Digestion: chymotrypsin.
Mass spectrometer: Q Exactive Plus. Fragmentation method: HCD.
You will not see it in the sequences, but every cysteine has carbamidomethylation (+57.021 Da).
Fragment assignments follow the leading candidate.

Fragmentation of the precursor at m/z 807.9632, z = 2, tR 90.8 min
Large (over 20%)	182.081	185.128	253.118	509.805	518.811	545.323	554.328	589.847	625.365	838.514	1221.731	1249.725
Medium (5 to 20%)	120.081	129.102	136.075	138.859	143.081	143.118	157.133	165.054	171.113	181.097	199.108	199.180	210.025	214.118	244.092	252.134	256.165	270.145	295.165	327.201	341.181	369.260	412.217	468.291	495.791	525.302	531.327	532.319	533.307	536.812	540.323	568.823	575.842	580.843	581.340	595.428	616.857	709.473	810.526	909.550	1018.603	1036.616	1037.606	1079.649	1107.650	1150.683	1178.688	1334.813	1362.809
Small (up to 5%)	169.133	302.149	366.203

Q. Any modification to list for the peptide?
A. No reportable modification.

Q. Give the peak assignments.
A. 136.075 is immonium Y, 143.081 is internal-AA, 157.133 is internal-AI-CO, 171.113 is internal-PT-CO, 181.097 is internal-PT-H2O, 182.081 is y1, 185.128 is internal-AI, 199.108 is internal-PT, 214.118 is internal-AAA, 244.092 is internal-NE, 252.134 is internal-PTA-H2O, 253.118 is y2, 256.165 is internal-AAI, 270.145 is internal-PTA, 327.201 is internal-AAAI, 341.181 is internal-PTAA, 366.203 is y3, 369.260 is b3, 412.217 is internal-PTAAA, 468.291 is b8 2+, 509.805 is b9-H2O 2+, 518.811 is b9 2+, 525.302 is internal-PTAAAI, 545.323 is b10-H2O 2+, 554.328 is b10 2+, 580.843 is b11-H2O 2+, 581.340 is b11-NH3 2+, 589.847 is b11 2+, 595.428 is b5, 616.857 is b12-NH3 2+, 625.365 is b12 2+, 709.473 is b6, 838.514 is b7, 1018.603 is b9-H2O, 1036.616 is b9, 1079.649 is a10, 1107.650 is b10, 1178.688 is b11, 1221.731 is a12, 1249.725 is b12, 1334.813 is a13, 1362.809 is b13

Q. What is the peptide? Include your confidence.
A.
- VLRIINEPTAAAIAY, probability 99%

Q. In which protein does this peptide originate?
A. Heat shock-related 70 kDa protein 2 (HSPA2, P54652), residues 170 to 184; number of other genes with the same peptide: 4.

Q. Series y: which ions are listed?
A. y1, y2 and y3.

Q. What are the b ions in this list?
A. b3, b5, b6, b7, b8, b9, b10, b11, b12 and b13.

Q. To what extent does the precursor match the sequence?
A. The calculated m/z is 807.9643, so the error is -1.4 ppm.